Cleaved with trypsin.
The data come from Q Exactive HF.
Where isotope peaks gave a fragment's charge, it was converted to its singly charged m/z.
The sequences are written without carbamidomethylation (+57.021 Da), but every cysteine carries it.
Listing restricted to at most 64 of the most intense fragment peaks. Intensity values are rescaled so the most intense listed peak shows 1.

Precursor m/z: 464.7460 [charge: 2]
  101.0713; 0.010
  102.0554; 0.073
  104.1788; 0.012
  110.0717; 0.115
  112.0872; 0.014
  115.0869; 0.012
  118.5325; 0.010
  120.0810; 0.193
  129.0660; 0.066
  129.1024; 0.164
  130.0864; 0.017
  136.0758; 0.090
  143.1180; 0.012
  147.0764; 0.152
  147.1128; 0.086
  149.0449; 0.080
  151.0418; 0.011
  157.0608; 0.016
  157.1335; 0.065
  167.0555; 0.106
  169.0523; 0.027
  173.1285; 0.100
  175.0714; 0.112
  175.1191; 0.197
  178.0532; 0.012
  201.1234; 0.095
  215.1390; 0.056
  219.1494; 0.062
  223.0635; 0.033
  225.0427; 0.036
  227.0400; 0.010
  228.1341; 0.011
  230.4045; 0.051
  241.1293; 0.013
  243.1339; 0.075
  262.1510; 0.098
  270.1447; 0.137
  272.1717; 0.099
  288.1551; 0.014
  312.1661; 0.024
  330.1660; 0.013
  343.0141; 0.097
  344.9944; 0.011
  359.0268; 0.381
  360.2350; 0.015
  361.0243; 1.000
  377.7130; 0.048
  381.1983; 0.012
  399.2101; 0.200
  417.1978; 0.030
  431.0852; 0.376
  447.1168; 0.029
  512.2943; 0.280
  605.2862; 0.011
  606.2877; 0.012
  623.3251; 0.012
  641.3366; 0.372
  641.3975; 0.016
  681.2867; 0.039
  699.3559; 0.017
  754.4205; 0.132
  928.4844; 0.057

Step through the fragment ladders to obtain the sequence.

The precursor at m/z 464.7460 with charge 2+ has a neutral mass of 927.477 Da.

y series, read from the C-terminus, beginning at water plus a proton (19.018):
y1 175.1191: +156.1013 = R
y2 262.1510: +87.0319 = S
y3 399.2101: +137.0591 = H
y4 512.2943: +113.0842 = L/I
y5 641.3366: +129.0423 = E
y6 754.4205: +113.0839 = L/I
Beyond the last y ion, up to the whole peptide (MH+): 174.06 = possibly S + S

Take a proton (1.007) as the start and read the b series from the N-terminus:
b2 175.0714: +174.0641 = possibly S + S
b3 288.1551: +113.0837 = L/I
b4 417.1978: +129.0427 = E

Reading, N- to C-terminus: <gap 174.0641>LELHSR (unresolved stretches are given as masses). Read L as L or I.

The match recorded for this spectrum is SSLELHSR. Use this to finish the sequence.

174.0641: SS, 174.064 by calculation
Calculated mass 927.477 Da; observed 927.477 Da.

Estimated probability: 99%
Peak identities: immonium E at 102.06 | immonium H at 110.07 | immonium R-17 at 112.09 | a(2) at 147.08 | b(2)-18 at 157.06 | b(2) at 175.07 | y(1) at 175.12 | y(2) at 262.15 | b(3)-18 at 270.14 | b(3) at 288.16 | y(5)-18^2 at 312.17 | int. SLE at 330.17 | y(6)^2 at 377.71 | y(3)-18 at 381.20 | y(3) at 399.21 | b(4) at 417.20 | y(4) at 512.29 | y(5)-18 at 623.33 | y(5) at 641.34 | y(6) at 754.42 | precursor at 928.48